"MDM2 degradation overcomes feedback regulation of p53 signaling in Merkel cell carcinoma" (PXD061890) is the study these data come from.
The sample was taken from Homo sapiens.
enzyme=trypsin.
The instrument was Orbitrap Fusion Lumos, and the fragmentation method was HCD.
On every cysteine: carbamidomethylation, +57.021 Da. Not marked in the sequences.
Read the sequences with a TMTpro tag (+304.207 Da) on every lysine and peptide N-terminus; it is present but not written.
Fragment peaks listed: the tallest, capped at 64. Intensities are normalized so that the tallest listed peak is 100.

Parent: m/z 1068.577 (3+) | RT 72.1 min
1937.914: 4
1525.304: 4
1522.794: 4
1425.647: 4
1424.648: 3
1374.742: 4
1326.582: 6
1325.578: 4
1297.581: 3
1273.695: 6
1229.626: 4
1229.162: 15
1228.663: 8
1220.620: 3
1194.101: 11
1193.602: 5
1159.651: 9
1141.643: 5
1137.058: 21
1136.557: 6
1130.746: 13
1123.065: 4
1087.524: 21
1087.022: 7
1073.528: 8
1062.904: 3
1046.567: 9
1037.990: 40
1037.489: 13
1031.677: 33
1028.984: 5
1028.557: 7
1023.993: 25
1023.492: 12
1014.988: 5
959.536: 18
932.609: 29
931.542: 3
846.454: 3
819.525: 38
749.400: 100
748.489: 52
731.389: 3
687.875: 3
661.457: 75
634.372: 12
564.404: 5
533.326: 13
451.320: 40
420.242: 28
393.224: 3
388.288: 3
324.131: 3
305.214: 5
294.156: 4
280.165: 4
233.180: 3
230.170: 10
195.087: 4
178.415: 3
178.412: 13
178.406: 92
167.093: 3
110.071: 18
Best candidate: DITDPLSLNTCTDEGHVVLASPLK
Confidence in the match: 99%
Mods: only the fixed ones; Chemical formula: C127[13C]14H233N31[15N]4O46S; Calculated monoisotopic mass: 3202.7041 Da; Explained intensity: 63%; Bonds covered: 18 of 23; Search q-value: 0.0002; Source protein: 7SK snRNA methylphosphate capping enzyme (MEPCE, Q7L2J0)
Fragment annotation: {"Imm-H": 110.071, "internal GH-CO": 167.093, "internal GH": 195.087, "internal GHV": 294.156, "tag ion": 305.214, "internal EGH": 324.131, "internal GHVV": 393.224, "b1+": 420.242, "y1+": 451.320, "b2+": 533.326, "y2+": 564.404, "b3+": 634.372, "y3+": 661.457, "b4-H2O+": 731.389, "y4+": 748.489, "b4+": 749.400, "y5+": 819.525, "b5+": 846.454, "a6+": 931.542, "y6+": 932.609, "b6+": 959.536, "b7-H2O+": 1028.557, "b16-NH3++": 1028.984, "y7+": 1031.677, "b16++": 1037.489, "b7+": 1046.567, "prec-NH3+++": 1062.904, "b17++": 1087.022, "y8+": 1130.746, "b18++": 1136.557, "b8-H2O+": 1141.643, "b8+": 1159.651, "b9+": 1273.695, "b10+": 1374.742}